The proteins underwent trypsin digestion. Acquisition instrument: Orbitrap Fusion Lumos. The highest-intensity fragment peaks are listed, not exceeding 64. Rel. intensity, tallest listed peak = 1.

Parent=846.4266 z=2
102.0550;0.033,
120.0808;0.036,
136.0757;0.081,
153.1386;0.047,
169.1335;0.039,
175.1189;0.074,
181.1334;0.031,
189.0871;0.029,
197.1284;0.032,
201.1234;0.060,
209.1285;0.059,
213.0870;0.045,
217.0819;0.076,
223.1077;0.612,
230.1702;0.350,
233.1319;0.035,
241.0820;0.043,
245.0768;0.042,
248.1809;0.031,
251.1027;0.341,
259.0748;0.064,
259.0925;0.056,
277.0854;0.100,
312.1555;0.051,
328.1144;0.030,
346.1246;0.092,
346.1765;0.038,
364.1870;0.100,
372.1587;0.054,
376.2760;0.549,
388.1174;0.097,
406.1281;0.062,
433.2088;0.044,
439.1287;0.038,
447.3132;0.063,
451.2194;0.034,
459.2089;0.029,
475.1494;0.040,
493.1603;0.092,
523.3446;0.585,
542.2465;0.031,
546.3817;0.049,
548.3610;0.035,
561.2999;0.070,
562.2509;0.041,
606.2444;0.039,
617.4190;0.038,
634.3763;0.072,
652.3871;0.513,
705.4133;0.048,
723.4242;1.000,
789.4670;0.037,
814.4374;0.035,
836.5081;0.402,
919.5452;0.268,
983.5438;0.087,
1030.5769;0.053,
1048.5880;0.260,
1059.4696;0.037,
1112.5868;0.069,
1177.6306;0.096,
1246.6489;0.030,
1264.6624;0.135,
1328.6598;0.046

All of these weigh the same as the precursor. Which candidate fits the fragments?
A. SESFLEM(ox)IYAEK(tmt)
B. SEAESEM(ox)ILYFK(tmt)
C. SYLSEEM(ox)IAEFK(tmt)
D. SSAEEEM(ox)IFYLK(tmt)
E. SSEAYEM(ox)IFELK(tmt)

C fits best.

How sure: confident
Fragment ions: {"102.0550": "imm(E)", "120.0808": "imm(F)", "136.0757": "imm(Y)", "189.0871": "internal SE-CO", "201.1234": "internal LS", "217.0819": "internal SE", "223.1077": "a2", "230.1702": "cleaved tag", "241.0820": "internal EE-H2O", "251.1027": "b2", "259.0748": "internal EM(ox)-H2O", "259.0925": "internal EE", "277.0854": "internal EM(ox)", "328.1144": "internal SEE-H2O", "346.1246": "internal SEE", "346.1765": "b3-H2O", "364.1870": "b3", "376.2760": "y1", "388.1174": "internal EEM(ox)-H2O", "406.1281": "internal EEM(ox)", "433.2088": "b4-H2O", "451.2194": "b4", "459.2089": "internal LSEE", "493.1603": "internal SEEM(ox)", "523.3446": "y2", "562.2509": "b5-H2O", "634.3763": "y3-H2O", "652.3871": "y3", "705.4133": "y4-H2O", "723.4242": "y4", "836.5081": "y5", "919.5452": "y6-CH4SO", "983.5438": "y6", "1048.5880": "y7-CH4SO", "1112.5868": "y7", "1177.6306": "y8-CH4SO", "1264.6624": "y9-CH4SO", "1328.6598": "y9"}